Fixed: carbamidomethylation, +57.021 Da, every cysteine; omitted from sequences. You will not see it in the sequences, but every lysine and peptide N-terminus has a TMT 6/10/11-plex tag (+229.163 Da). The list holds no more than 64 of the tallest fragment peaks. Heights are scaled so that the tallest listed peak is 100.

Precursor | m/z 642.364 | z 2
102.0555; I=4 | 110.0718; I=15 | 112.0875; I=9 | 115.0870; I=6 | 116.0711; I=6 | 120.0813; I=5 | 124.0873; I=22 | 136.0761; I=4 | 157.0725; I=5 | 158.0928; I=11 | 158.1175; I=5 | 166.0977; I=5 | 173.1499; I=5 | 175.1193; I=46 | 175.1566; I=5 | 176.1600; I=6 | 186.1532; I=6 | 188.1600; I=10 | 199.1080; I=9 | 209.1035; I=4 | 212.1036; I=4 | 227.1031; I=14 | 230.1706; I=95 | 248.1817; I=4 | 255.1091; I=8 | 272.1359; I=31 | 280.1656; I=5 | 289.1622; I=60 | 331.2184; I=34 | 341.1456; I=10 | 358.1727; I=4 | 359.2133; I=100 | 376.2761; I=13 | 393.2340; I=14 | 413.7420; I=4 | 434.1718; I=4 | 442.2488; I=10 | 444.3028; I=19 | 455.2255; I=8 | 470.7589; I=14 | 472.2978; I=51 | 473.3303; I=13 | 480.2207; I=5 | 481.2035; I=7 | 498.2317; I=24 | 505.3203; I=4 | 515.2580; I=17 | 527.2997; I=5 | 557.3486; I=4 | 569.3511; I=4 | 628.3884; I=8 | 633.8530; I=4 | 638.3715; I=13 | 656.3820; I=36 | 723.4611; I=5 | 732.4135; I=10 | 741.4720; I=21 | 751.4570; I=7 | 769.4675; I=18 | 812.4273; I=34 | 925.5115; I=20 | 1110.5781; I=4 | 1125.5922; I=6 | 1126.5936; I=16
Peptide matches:
1. ELPSIPENR (confidence 0.99)
Modified residues: only the fixed ones
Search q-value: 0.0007
Precursor neutral mass: 1282.713 Da
Residues the ladder does not order: P6-E7
Identified fragments:
102.0555; I=4 [imm E] | 110.0718; I=15 [none] | 112.0875; I=9 [imm R-NH3] | 115.0870; I=6 [none] | 116.0711; I=6 [none] | 120.0813; I=5 [none] | 124.0873; I=22 [none] | 136.0761; I=4 [none] | 157.0725; I=5 [none] | 158.0928; I=11 [y1-NH3] | 158.1175; I=5 [none] | 166.0977; I=5 [none] | 173.1499; I=5 [none] | 175.1193; I=46 [y1] | 175.1566; I=5 [none] | 176.1600; I=6 [none] | 186.1532; I=6 [none] | 188.1600; I=10 [none] | 199.1080; I=9 [int PE-CO] | 209.1035; I=4 [none] | 212.1036; I=4 [none] | 227.1031; I=14 [int PE] | 230.1706; I=95 [intact tag] | 248.1817; I=4 [none] | 255.1091; I=8 [none] | 272.1359; I=31 [y2-NH3] | 280.1656; I=5 [none] | 289.1622; I=60 [y2] | 331.2184; I=34 [a1] | 341.1456; I=10 [int PEN] | 358.1727; I=4 [none] | 359.2133; I=100 [b1] | 376.2761; I=13 [none] | 393.2340; I=14 [none] | 413.7420; I=4 [none] | 434.1718; I=4 [none] | 442.2488; I=10 [none] | 444.3028; I=19 [a2] | 455.2255; I=8 [none] | 470.7589; I=14 [none] | 472.2978; I=51 [b2] | 473.3303; I=13 [none] | 480.2207; I=5 [none] | 481.2035; I=7 [none] | 498.2317; I=24 [y4-NH3] | 505.3203; I=4 [none] | 515.2580; I=17 [y4] | 527.2997; I=5 [none] | 557.3486; I=4 [none] | 569.3511; I=4 [b3] | 628.3884; I=8 [a4] | 633.8530; I=4 [prec-NH3²⁺] | 638.3715; I=13 [b4-H2O] | 656.3820; I=36 [b4] | 723.4611; I=5 [none] | 732.4135; I=10 [none] | 741.4720; I=21 [a5] | 751.4570; I=7 [b5-H2O] | 769.4675; I=18 [b5] | 812.4273; I=34 [y7] | 925.5115; I=20 [y8] | 1110.5781; I=4 [none] | 1125.5922; I=6 [none] | 1126.5936; I=16 [none]

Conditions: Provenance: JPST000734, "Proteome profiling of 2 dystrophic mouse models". Origin (species): Mus musculus. Recorded for this sample: strain: C57BL/6 background; material: tibialis anterior muscle; health: mixed: healthy and Duchenne muscular dystrophy models; multiplexed genotypes: wild type, mdx, mdx52 (3 mice each); fraction: IEF fraction 43. Digestion enzyme: trypsin. Spectra were acquired by HCD fragmentation; the instrument was Q Exactive.